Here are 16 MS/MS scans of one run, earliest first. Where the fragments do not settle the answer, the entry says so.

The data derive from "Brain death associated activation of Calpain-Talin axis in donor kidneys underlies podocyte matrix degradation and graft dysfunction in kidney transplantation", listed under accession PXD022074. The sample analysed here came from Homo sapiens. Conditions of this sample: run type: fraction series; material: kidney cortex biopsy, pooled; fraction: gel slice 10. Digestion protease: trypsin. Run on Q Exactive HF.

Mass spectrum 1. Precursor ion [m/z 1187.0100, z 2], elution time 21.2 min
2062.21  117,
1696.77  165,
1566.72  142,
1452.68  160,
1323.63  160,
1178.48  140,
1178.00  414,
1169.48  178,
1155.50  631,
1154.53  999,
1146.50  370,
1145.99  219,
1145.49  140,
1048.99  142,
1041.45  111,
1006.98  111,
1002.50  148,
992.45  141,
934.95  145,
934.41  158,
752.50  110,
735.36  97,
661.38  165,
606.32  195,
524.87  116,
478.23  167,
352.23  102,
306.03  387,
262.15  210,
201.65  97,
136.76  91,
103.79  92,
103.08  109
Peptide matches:
  M[Oxidation]QNDTAENETTEKEEKSESR at M+1 (0.70)
  M[Oxidation]QN[Deamidated]DTAENETTEKEEKSESR (0.10)
The extra dalton could be deamidation or an isotope peak.
Protein match: Caldesmon (CALD1, Q05682)
Organism: Homo sapiens
Fragment assignments (first sequence): 1178.00 = precursor-NH3 2+ | 262.15 = y2 | 606.32 = y5 | 478.23 = y4 | 1323.63 = y11 | 1452.68 = y12 | 1566.72 = y13 | 735.36 = y6

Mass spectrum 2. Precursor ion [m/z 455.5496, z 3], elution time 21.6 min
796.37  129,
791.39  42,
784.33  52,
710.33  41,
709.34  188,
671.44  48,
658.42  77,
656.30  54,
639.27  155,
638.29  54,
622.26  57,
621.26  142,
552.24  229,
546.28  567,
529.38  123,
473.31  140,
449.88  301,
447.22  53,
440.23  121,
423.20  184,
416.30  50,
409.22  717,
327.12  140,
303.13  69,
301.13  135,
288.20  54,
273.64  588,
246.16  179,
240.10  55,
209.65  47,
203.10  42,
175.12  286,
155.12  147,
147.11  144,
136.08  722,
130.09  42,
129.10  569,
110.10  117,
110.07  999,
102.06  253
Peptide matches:
  [Delta:H(2)C(2)]-KGNNESYHYAR (0.75)
Fragment assignments: 110.07 = H immonium | 136.08 = Y immonium | 409.22 = y3 | 273.64 = y4 2+ | 546.28 = y4 | 449.88 = precursor-NH3 3+ | 175.12 = y1 | 102.06 = E immonium | 552.24 = b5-NH3 | 709.34 = y5 | 423.20 = b4-NH3 | 246.16 = y2 | 639.27 = b6-NH3 | 155.12 = b1 | 301.13 = internal YH | 796.37 = y6 | 440.23 = b4 | 638.29 = b6-H2O | 656.30 = b6

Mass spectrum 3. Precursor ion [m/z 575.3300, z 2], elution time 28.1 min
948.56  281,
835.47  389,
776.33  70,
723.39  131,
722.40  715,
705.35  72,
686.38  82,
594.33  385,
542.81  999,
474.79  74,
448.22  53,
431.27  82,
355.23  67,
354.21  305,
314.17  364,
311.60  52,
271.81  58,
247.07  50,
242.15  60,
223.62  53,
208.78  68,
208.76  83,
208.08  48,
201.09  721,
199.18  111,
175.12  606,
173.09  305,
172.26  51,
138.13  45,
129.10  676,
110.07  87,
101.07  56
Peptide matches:
  AELIQYQKR at M+1 (0.99)
Theoretical neutral mass: 1147.6350 Da
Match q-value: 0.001
Protein match: Coiled-coil domain-containing protein 93 (CCDC93, Q567U6)
Organism: Homo sapiens
Fragment assignments: 201.09 = b2 | 722.40 = y5 | 175.12 = y1 | 835.47 = y6 | 594.33 = y4 | 314.17 = b3 | 173.09 = a2 | 948.56 = y7 | 431.27 = y3 | 474.79 = y7 2+ | 355.23 = internal LIQ | 242.15 = internal IQ | 101.07 = Q immonium

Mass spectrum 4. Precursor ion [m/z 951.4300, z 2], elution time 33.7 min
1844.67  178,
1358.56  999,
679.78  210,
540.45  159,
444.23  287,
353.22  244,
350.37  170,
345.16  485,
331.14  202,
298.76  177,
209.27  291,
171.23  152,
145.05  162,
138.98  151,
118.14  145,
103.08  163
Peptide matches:
  IAC[Carbamidomethyl]VVPSEC[Carbamidomethyl]EKYC[Carbamidomethyl]GTK at M+1 (0.60)
Fragment assignments: 1358.56 = y11 | 345.16 = b3 | 444.23 = b4 | 679.78 = y11 2+ | 331.14 = internal AC[Carbamidomethyl]V

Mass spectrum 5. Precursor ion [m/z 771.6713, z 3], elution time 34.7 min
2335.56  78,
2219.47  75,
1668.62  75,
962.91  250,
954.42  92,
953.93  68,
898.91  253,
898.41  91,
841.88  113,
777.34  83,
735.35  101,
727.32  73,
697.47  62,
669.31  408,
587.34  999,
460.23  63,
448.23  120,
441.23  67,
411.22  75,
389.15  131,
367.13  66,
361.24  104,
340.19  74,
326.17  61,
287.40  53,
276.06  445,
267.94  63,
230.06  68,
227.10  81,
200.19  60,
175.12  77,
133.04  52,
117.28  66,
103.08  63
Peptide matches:
  C[Carbamidomethyl]DLELETN[Deamidated]GRDHHTADLC[Carbamidomethyl]R (0.98)
Theoretical neutral mass: 2311.9910 Da
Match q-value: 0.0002
Protein match: Protein-glutamine gamma-glutamyltransferase 2 (TGM2, P21980)
Organism: Homo sapiens
Fragment assignments: 276.06 = b2 | 669.31 = y11 2+ | 962.91 = y16 2+ | 389.15 = b3 | 448.23 = y3 | 841.88 = y14 2+ | 735.35 = y6 | 954.42 = y16-NH3 2+ | 898.41 = y15 2+ | 777.34 = y13 2+ | 175.12 = y1 | 953.93 = y16-H2O 2+ | 133.04 = a1

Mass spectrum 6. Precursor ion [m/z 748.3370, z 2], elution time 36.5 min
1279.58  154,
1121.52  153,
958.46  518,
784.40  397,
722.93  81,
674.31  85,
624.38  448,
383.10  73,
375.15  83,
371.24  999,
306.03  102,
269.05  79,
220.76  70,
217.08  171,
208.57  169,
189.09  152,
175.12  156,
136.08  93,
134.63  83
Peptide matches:
  SEGTYC[Propionamide]C[Carbamidomethyl]GPVPVR (0.90)
Theoretical neutral mass: 1494.6595 Da
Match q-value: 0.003
Protein match: Protein-glutamine gamma-glutamyltransferase 2 (TGM2, P21980)
Organism: Homo sapiens
Fragment assignments: 371.24 = y3 | 958.46 = y8 | 624.38 = y6 | 784.40 = y7 | 217.08 = b2 | 175.12 = y1 | 1279.58 = y11 | 1121.52 = y9 | 189.09 = a2 | 136.08 = Y immonium | 375.15 = b4

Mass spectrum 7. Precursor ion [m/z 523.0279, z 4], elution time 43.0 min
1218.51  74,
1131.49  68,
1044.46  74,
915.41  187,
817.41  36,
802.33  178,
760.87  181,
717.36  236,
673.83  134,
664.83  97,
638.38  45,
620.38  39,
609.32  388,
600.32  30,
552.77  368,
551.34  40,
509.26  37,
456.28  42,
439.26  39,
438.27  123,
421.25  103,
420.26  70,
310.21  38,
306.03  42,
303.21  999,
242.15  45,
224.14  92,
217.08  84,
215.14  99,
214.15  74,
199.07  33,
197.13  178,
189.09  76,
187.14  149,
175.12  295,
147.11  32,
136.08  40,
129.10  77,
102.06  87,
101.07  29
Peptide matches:
  QLLTLSSELSQARDEN[Deamidated]KR (0.98)
Theoretical neutral mass: 2088.0811 Da
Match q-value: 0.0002
Protein match: Ezrin (EZR, P15311)
Organism: Homo sapiens
Fragment assignments: 303.21 = y2 | 609.32 = y10 2+ | 552.77 = y9 2+ | 175.12 = y1 | 717.36 = y12 2+ | 760.87 = y13 2+ | 197.13 = internal LT-H2O | 187.14 = internal LT-CO | 673.83 = y11 2+ | 438.27 = b4-H2O | 215.14 = internal LT | 664.83 = y11-H2O 2+ | 224.14 = b2-H2O | 102.06 = E immonium | 217.08 = internal SE | 189.09 = internal SE-CO | 214.15 = a2 | 638.38 = b6-H2O | 242.15 = b2 | 456.28 = b4 | 439.26 = b4-NH3 | 509.26 = y8 2+ | 817.41 = y14 2+ | 199.07 = internal SE-H2O | 600.32 = y10-H2O 2+ | 101.07 = a1

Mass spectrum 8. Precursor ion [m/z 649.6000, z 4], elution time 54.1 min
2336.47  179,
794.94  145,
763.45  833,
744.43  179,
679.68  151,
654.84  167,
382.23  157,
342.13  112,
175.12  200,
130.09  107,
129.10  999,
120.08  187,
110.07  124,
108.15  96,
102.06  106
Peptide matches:
  NPEDLIWHTPEGISIKPLYSKR at M+2 (0.35)
  N[Deamidated]PEDLIWHTPEGISIKPLYSKR at M+1 (0.25)
The extra dalton could be deamidation or an isotope peak.
Fragment assignments (first sequence): 763.45 = y6 | 175.12 = y1 | 744.43 = y13 2+ | 382.23 = y6 2+ | 110.07 = H immonium | 342.13 = internal PED | 102.06 = E immonium

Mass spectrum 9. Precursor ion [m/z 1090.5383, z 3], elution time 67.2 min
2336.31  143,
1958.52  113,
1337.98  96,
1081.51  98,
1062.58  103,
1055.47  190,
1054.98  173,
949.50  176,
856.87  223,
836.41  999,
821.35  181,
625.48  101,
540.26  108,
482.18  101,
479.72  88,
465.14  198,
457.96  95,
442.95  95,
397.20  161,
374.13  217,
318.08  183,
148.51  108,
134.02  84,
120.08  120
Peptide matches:
  [Acetyl]-DC[Carbamidomethyl]FIIYQGHHGDVGAPIADVILPGAAYTEK (0.35)
Fragment assignments: 836.41 = y8 | 856.87 = b15 2+ | 465.14 = b3 | 318.08 = b2 | 949.50 = y9 | 1054.98 = b19 2+ | 397.20 = internal PIAD | 120.08 = F immonium | 540.26 = y4 | 1062.58 = y10

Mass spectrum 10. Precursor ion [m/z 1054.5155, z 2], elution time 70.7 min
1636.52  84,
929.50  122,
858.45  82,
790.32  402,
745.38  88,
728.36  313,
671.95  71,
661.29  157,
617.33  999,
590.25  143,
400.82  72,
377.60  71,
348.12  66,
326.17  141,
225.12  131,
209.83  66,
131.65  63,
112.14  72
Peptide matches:
  [Delta:H(2)C(2)]-VTTM[Oxidation]DAELEFAIQPNTTGK (0.40)
Fragment assignments: 617.33 = y6 | 790.32 = b7 | 728.36 = y7-NH3 | 661.29 = b6 | 590.25 = b5 | 929.50 = y9 | 745.38 = y7 | 858.45 = y8

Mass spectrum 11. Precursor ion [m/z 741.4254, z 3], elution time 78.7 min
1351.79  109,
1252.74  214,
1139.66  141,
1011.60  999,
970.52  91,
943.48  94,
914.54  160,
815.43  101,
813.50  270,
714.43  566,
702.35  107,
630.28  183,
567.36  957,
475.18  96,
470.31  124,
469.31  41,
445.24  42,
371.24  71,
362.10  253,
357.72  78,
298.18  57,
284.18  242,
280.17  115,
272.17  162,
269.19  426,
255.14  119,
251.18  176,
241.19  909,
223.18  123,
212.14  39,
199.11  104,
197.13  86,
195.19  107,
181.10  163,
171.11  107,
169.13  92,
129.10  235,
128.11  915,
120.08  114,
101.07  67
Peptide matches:
  [Acetyl]-LLMDDLKVLQPTVFPVVPR (0.90)
Theoretical neutral mass: 2221.2544 Da
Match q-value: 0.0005
Protein match: Long-chain-fatty-acid--CoA ligase 1 (ACSL1, P33121)
Organism: Homo sapiens
Fragment assignments: 1011.60 = y9 | 567.36 = y5 | 128.11 = a1 | 241.19 = a2 | 714.43 = y6 | 269.19 = b2 | 813.50 = y7 | 362.10 = internal MDD | 284.18 = y5 2+ | 1252.74 = y11 | 630.28 = b5 | 251.18 = b2-H2O | 181.10 = internal PT-H2O | 272.17 = y2 | 914.54 = y8 | 1139.66 = y10 | 470.31 = y4 | 255.14 = y2-NH3 | 280.17 = internal PTV-H2O | 120.08 = F immonium | 171.11 = internal PT-CO | 199.11 = internal PT | 475.18 = internal LMDD | 169.13 = internal PV-CO | 970.52 = b8 | 197.13 = internal PV | 357.72 = y6 2+ | 371.24 = y3 | 101.07 = Q immonium | 298.18 = internal PTV | 445.24 = internal PTVF | 469.31 = internal KVLQ

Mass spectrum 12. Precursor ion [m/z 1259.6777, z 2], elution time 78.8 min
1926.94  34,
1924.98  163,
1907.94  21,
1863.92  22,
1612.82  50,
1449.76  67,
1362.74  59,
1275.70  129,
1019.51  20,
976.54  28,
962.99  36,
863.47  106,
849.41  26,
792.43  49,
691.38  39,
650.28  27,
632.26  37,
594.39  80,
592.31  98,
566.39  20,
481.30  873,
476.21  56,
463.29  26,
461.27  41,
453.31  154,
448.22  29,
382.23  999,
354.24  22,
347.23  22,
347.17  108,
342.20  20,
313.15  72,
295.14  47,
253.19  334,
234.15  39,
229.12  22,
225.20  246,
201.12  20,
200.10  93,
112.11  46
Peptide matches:
  [Delta:H(2)C(2)]-LLEVIPSQYSSPTTIATVMNLSK (0.90)
Theoretical neutral mass: 2517.3400 Da
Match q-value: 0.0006
Protein match: Peroxisomal bifunctional enzyme (EHHADH, Q08426)
Organism: Homo sapiens
Fragment assignments: 382.23 = b3 | 481.30 = b4 | 253.19 = b2 | 225.20 = a2 | 1924.98 = y18 | 453.31 = a4 | 1275.70 = y12 | 863.47 = y8 | 592.31 = y5 | 594.39 = b5 | 313.15 = internal PSQ | 1449.76 = y14 | 1362.74 = y13 | 476.21 = internal PSQY | 1612.82 = y15 | 792.43 = y7 | 295.14 = internal PSQ-H2O | 112.11 = a1 | 461.27 = y4 | 234.15 = y2 | 691.38 = y6 | 962.99 = y18 2+ | 976.54 = y9 | 650.28 = internal PSQYSS | 463.29 = b4-H2O | 229.12 = internal EV | 347.23 = y3 | 354.24 = a3 | 1907.94 = y18-NH3 | 342.20 = internal LEV | 566.39 = a5 | 201.12 = internal TV

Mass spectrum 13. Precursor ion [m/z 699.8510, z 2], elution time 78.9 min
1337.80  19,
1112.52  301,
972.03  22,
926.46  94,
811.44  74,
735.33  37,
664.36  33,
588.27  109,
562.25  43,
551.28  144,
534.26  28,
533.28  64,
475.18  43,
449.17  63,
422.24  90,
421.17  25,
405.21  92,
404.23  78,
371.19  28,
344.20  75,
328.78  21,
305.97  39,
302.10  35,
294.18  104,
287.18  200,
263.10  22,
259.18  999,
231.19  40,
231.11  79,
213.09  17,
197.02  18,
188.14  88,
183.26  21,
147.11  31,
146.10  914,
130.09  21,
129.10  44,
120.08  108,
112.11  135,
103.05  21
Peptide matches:
  [Delta:H(2)C(2)]-IFGEDFIEQFK (0.90)
Theoretical neutral mass: 1397.6867 Da
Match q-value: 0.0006
Protein match: Heat shock 70 kDa protein 12A (HSPA12A, O43301)
Organism: Homo sapiens
Fragment assignments: 259.18 = a2 | 1112.52 = y9 | 287.18 = b2 | 551.28 = y4 | 112.11 = a1 | 588.27 = b5 | 120.08 = F immonium | 294.18 = y2 | 926.46 = y7 | 405.21 = y3-NH3 | 422.24 = y3 | 404.23 = y3-H2O | 344.20 = b3 | 811.44 = y6 | 533.28 = y4-H2O | 449.17 = internal FGED | 129.10 = y1-H2O | 735.33 = b6 | 302.10 = internal GED | 664.36 = y5 | 147.11 = y1 | 534.26 = y4-NH3 | 371.19 = internal IEQ | 263.10 = internal DF | 130.09 = y1-NH3

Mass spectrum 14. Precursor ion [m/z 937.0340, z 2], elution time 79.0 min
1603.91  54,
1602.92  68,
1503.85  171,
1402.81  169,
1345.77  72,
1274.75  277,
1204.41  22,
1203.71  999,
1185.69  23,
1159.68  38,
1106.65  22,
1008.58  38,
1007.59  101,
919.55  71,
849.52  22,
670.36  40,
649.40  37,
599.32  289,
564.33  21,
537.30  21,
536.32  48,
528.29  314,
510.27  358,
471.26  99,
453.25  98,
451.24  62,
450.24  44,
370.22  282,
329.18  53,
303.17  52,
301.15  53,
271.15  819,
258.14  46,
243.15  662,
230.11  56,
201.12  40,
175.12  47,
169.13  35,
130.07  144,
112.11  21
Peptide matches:
  [Delta:H(2)C(2)]-LMVTGAAPVSATVLTFLR (0.90)
Theoretical neutral mass: 1872.0543 Da
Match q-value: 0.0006
Protein match: Long-chain-fatty-acid--CoA ligase 1 (ACSL1, P33121)
Organism: Homo sapiens
Fragment assignments: 1203.71 = y11 | 271.15 = b2 | 243.15 = a2 | 510.27 = b5-H2O | 528.29 = b5 | 599.32 = b6 | 370.22 = b3 | 1274.75 = y12 | 1503.85 = y15 | 1402.81 = y14 | 1007.59 = y9 | 471.26 = b4 | 453.25 = b4-H2O | 1602.92 = y16 | 230.11 = internal TGA | 329.18 = internal VTGA | 301.15 = internal TGAA | 536.32 = y4 | 175.12 = y1 | 258.14 = internal VTG | 670.36 = b7 | 201.12 = internal VT | 649.40 = y5 | 1185.69 = y11-H2O | 1106.65 = y10 | 849.52 = y7 | 112.11 = a1

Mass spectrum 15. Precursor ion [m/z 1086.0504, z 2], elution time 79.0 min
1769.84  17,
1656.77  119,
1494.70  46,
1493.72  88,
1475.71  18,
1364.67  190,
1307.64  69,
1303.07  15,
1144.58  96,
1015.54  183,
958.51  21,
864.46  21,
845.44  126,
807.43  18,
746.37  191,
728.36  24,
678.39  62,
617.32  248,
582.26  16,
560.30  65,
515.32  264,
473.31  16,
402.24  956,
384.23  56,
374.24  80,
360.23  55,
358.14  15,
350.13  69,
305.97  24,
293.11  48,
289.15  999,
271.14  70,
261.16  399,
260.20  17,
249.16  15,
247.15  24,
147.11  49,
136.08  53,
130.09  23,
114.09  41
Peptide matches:
  [Acetyl]-VFLIYEGYEGLVEGGENIK (0.80)
Fragment assignments: 289.15 = b2 | 402.24 = b3 | 261.16 = a2 | 515.32 = b4 | 617.32 = y6 | 746.37 = y7 | 1364.67 = y13 | 1015.54 = y10 | 845.44 = y8 | 1656.77 = y15 | 1144.58 = y11 | 1493.72 = y14 | 374.24 = y3 | 271.14 = b2-H2O | 1307.64 = y12 | 350.13 = internal YEG | 560.30 = y5 | 678.39 = b5 | 384.23 = b3-H2O | 136.08 = Y immonium | 147.11 = y1 | 293.11 = internal YE | 114.09 = a1 | 728.36 = y7-H2O | 130.09 = y1-NH3 | 958.51 = y9 | 864.46 = b7 | 1475.71 = y14-H2O | 807.43 = b6 | 260.20 = y2 | 1769.84 = y16 | 358.14 = internal GGEN

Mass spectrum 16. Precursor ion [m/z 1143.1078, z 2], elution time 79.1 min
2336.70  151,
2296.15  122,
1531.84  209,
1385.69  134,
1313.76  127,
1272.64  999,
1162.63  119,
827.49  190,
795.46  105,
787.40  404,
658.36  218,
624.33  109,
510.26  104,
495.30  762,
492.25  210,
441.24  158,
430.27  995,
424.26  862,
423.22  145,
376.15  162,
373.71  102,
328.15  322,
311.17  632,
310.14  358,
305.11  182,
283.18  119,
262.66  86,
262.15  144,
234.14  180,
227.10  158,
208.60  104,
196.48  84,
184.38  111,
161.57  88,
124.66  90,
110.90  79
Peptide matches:
  [Delta:H(2)C(2)]-AGGVLAYELLPALDEVLASDSR (0.40)
Fragment assignments: 1272.64 = y12 | 424.26 = b5 | 495.30 = b6 | 311.17 = b4 | 787.40 = b8 | 658.36 = b7 | 262.15 = y2 | 283.18 = a4